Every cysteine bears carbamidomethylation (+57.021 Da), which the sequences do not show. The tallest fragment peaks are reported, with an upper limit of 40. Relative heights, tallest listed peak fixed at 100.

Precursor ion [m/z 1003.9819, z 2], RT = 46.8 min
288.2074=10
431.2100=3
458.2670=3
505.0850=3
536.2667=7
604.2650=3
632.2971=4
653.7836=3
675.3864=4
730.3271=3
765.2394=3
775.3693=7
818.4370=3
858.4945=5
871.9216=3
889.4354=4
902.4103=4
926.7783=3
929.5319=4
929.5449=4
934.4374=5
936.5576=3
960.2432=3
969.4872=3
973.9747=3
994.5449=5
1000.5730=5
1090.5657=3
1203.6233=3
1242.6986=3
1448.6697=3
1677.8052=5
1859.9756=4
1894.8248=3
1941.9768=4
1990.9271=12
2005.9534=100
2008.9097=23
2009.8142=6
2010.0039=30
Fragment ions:
mz,ion
288.2074,y2 +LR
858.4945,y8
929.5449,y9 +A
1000.5730,y10 +A
1242.6986,y12 +LE
Ranking:
1. NNMGNSM(+15.99)LEAAALTGLDLR, leaning
2. NNM(+15.99)GNSMLEAAALTGLDLR, doubtful
Observed mass: 2005.949 Da

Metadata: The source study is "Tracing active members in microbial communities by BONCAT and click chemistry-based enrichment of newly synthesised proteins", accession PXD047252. Organisms in this study: Saccharomyces cerevisiae and Escherichia coli str. K-12 substr. W3110. Sample conditions: extract: newly synthesised protein eluate (amino acid-blocked streptavidin beads). Enzymatic digestion was performed using trypsin. Analysis was carried out on Bruker Daltonics timsTOF series.